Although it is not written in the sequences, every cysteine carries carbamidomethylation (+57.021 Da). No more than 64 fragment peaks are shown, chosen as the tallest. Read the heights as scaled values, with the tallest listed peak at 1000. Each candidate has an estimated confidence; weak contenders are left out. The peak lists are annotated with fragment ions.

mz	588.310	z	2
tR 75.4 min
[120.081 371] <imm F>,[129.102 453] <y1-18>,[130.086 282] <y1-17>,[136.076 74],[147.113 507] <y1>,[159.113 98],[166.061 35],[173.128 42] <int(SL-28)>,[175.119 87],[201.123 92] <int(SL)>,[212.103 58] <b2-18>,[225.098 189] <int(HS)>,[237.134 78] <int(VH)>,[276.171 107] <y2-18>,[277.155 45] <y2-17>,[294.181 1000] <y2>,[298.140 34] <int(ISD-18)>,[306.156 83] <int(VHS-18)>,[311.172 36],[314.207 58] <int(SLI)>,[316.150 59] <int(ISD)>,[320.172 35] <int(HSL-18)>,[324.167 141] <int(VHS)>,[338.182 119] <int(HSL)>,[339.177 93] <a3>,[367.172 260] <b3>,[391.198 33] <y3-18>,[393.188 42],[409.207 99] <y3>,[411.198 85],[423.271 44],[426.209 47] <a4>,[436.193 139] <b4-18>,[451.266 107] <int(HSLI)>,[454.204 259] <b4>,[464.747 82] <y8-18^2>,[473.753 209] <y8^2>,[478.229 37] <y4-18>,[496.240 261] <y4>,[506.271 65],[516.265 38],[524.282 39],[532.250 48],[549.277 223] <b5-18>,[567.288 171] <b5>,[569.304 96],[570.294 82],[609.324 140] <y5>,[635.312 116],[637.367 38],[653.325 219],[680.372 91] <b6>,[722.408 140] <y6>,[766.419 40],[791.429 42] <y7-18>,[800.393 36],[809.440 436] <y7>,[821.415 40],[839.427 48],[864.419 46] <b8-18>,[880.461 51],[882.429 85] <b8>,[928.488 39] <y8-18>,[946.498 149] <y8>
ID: (+43.01)-SVHSLISDFK
Est. probability: 99%
Competing matches: none in contention
Modifications: carbamylation on the N-terminus
Chemical formula: C52H82N14O17
Calculated mass: 1174.5982 Da
Backbone bonds with an ion: 8 of 9
Taxon: Homo sapiens
Stretches of unproven order: S1-V2

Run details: The biological material was derived from Homo sapiens. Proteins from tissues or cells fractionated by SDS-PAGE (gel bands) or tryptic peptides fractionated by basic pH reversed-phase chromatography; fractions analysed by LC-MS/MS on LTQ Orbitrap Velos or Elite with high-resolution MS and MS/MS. Sample details: clinical group: histologically normal; time: fetal; material: brain; extract: basic reversed-phase peptide fractionation; method: basic reversed-phase fractionation, LTQ Orbitrap Elite; fraction: 23. The proteins underwent trypsin digestion. The data were collected using HCD fragmentation.